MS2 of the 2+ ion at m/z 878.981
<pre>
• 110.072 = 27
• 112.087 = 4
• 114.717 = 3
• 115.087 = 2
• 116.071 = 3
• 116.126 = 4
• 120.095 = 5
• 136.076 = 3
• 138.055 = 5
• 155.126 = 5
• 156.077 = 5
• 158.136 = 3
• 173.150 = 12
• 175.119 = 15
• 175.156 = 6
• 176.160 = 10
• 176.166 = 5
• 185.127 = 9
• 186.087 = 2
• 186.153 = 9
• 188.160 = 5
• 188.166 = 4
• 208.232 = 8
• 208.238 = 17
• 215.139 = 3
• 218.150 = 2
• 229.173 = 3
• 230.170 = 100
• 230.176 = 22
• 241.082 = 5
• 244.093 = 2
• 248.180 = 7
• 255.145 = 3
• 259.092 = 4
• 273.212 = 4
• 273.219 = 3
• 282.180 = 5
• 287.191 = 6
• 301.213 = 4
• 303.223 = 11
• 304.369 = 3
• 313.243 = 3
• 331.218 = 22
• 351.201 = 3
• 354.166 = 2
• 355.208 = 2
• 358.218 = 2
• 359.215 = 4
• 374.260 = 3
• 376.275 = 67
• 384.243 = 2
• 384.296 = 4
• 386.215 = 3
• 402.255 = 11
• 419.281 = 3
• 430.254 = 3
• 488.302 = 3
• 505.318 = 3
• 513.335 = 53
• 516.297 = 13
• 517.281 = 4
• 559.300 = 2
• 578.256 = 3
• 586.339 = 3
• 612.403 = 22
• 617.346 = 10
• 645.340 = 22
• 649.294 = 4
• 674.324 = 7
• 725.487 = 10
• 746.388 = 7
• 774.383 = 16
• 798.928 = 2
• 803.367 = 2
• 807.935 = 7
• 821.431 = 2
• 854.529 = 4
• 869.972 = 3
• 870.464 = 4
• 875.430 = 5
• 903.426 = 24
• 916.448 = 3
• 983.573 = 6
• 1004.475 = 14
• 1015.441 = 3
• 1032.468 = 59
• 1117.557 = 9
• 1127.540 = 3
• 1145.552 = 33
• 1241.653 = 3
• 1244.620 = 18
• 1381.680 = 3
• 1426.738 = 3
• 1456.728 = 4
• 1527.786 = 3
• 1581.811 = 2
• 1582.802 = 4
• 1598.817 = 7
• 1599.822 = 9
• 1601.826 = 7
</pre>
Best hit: [TMT6plex]-TANEEEEIVHK[TMT6plex], 99%
PTMs: a TMT 6/10/11-plex tag on the N-terminus and a TMT 6/10/11-plex tag on K11
Monoisotopic mass: 1755.9409 Da
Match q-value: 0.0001
Organism: Homo sapiens
Observed mass: 1755.947 Da
Fragment annotation:
- 110.072: imm. H
- 186.087: internal-AN
- 230.170: intact tag
- 241.082: internal-EE-18
- 244.093: internal-NE
- 259.092: internal-EE
- 303.223: a1
- 331.218: b1
- 374.260: a2
- 376.275: y1
- 384.243: b2-18
- 402.255: b2
- 488.302: a3
- 513.335: y2
- 516.297: b3
- 612.403: y3
- 617.346: a4
- 645.340: b4
- 725.487: y4
- 746.388: a5
- 774.383: b5
- 854.529: y5
- 869.972: parent-18(2+)
- 870.464: parent-17(2+)
- 875.430: a6
- 903.426: b6
- 983.573: y6
- 1004.475: a7
- 1015.441: b7-17
- 1032.468: b7
- 1117.557: a8
- 1127.540: b8-18
- 1145.552: b8
- 1241.653: y8
- 1244.620: b9
- 1381.680: b10
- 1426.738: y10

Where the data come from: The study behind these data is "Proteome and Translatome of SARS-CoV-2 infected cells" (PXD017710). The analysed material came from Homo sapiens. Sample conditions: run type: fraction series; material: cells; fraction: 1. Digestion: trypsin. Which instrument and fragmentation? Q Exactive HF and HCD.